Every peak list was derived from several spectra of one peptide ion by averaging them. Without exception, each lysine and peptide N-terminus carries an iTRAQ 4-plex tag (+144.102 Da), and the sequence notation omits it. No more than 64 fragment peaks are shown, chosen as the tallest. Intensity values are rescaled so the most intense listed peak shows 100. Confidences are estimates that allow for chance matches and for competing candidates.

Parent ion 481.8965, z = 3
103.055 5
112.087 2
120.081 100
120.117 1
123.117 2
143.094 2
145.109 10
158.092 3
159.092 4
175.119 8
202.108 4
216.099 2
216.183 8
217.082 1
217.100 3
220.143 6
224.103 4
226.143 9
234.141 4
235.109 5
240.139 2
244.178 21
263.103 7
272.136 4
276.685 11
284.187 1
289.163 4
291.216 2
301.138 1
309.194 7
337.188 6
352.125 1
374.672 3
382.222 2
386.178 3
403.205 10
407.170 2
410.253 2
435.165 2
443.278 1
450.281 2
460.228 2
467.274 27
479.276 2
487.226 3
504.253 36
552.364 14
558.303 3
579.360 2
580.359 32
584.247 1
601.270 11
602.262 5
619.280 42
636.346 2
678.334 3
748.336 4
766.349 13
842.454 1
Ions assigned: y1 175.12; y2 289.16; y3 403.21; y3(2+) 202.11; y4 504.25; y5 619.28; y6 766.35; b1 244.18; b5 678.33; y1-NH3 158.09; y2-NH3 272.14; y3-NH3 386.18; y4-NH3 487.23; y5-H2O 601.27; y5-H2O(2+) 301.14; y6-H2O 748.34; y6-H2O(2+) 374.67; b3-H3PO4 410.25; b4-H3PO4 467.27; b5-H3PO4 580.36; b7-H3PO4 842.45; a1 216.18; TN internal 216.10; DT internal 217.08; FD-CO internal 235.11; FD internal 263.10; PS(+79.97)GL internal 435.17; Imm-R-NH3 112.09; Imm-F 120.08; tag ion 145.11
Assignment: VPS(+79.97)GLFDTNNR
ID confidence: high
Modified residues: phosphorylation on S3 | Elemental formula: C56[13C]3H95N17[15N]O22P | Explained intensity: 78% | Bond coverage: 7 of 10 | Protein: DENN domain-containing protein 4C (Dennd4c, A6H8H2)

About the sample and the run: Biological source: Mus musculus. Fragmentation = HCD.